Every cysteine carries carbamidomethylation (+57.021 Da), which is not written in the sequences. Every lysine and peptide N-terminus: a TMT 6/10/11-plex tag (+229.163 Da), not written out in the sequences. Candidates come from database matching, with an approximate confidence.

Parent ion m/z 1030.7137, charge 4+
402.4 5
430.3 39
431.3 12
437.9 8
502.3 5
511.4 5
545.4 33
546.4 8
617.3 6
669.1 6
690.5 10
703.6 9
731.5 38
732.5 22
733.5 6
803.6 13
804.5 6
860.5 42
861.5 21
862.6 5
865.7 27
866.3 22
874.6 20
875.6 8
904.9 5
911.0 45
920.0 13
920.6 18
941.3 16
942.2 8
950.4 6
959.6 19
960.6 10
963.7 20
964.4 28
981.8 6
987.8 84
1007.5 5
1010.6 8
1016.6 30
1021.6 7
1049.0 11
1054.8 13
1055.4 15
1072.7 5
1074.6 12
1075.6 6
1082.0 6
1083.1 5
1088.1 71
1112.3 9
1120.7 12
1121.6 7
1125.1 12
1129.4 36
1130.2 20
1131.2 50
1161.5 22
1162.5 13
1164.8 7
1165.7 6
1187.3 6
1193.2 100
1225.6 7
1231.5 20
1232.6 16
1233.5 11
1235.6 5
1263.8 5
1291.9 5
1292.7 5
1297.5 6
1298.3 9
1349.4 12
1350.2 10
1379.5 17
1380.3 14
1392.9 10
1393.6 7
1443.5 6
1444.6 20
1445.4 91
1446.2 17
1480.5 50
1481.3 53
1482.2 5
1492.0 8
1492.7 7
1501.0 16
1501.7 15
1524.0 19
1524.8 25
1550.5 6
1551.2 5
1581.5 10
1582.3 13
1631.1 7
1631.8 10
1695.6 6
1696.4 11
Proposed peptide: SMNGALAFVDTSDCTVMNIAEHYMASDVEWDPTGR
P(correct): 0.99
Could also be: none close
Share of listed intensity explained: 35%
Bond coverage: 20 of 34
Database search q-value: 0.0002
Peak identities: 430.3 (y4), 431.3 (y4 M+1), 437.9 (b7++), 545.4 (y5), 546.4 (y5 M+1), 690.5 (b5), 731.5 (y6), 732.5 (y6 M+1), 803.6 (b6), 804.5 (b6 M+1), 860.5 (y7), 861.5 (y7 M+1), 874.6 (b7), 875.6 (b7 M+1), 959.6 (y8), 960.6 (y8 M+1), 1021.6 (b8), 1072.7 (b18++), 1074.6 (y9), 1075.6 (y9 M+1), 1120.7 (b9), 1121.6 (b9 M+1), 1129.4 (b19++), 1161.5 (y10 or y20++), 1164.8 (b20++), 1235.6 (b10), 1291.9 (y22++), 1349.4 (y23++), 1379.5 (b23++), 1392.9 (y24++), 1443.5 (y25++), 1480.5 (b25++), 1501.0 (y26++), 1524.0 (b26++), 1550.5 (y27++), 1581.5 (b27++), 1631.1 (b28++), 1695.6 (b29++)

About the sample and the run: Species of origin: Homo sapiens. Proteolysis was carried out with trypsin. Mass spectrometer: Orbitrap Fusion Lumos. Fragmentation method: CID. Fragment m/z values are accurate only to about 0.5.